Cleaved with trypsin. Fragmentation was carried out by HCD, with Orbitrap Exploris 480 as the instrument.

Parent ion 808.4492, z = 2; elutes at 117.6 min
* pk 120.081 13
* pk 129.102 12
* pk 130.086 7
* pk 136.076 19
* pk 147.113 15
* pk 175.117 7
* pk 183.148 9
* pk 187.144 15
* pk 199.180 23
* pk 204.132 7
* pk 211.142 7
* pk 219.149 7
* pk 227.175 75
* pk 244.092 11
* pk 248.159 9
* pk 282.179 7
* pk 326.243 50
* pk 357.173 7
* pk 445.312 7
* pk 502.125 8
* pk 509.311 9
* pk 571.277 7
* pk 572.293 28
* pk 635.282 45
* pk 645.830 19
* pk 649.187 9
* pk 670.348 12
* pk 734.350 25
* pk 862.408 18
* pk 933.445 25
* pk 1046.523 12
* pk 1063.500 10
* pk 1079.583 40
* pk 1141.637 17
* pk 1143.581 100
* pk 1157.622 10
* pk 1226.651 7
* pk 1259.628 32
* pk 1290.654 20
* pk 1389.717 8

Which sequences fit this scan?
LLVFPLAQVPEM[Oxidation]SR
Chance of being right: 99%

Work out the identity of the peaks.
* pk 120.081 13 [immonium F]
* pk 129.102 12 [unknown]
* pk 130.086 7 [unknown]
* pk 136.076 19 [unknown]
* pk 147.113 15 [unknown]
* pk 175.117 7 [y1]
* pk 183.148 9 [PL-CO internal]
* pk 187.144 15 [unknown]
* pk 199.180 23 [a2]
* pk 204.132 7 [unknown]
* pk 211.142 7 [PL internal]
* pk 219.149 7 [unknown]
* pk 227.175 75 [b2]
* pk 244.092 11 [unknown]
* pk 248.159 9 [unknown]
* pk 282.179 7 [PLA internal]
* pk 326.243 50 [b3]
* pk 357.173 7 [unknown]
* pk 445.312 7 [unknown]
* pk 502.125 8 [unknown]
* pk 509.311 9 [PLAQV internal]
* pk 571.277 7 [unknown]
* pk 572.293 28 [y10^2]
* pk 635.282 45 [y5]
* pk 645.830 19 [y11^2]
* pk 649.187 9 [unknown]
* pk 670.348 12 [y6-CH4SO]
* pk 734.350 25 [y6]
* pk 862.408 18 [y7]
* pk 933.445 25 [y8]
* pk 1046.523 12 [y9]
* pk 1063.500 10 [unknown]
* pk 1079.583 40 [y10-CH4SO]
* pk 1141.637 17 [unknown]
* pk 1143.581 100 [y10]
* pk 1157.622 10 [unknown]
* pk 1226.651 7 [y11-CH4SO]
* pk 1259.628 32 [unknown]
* pk 1290.654 20 [y11]
* pk 1389.717 8 [y12]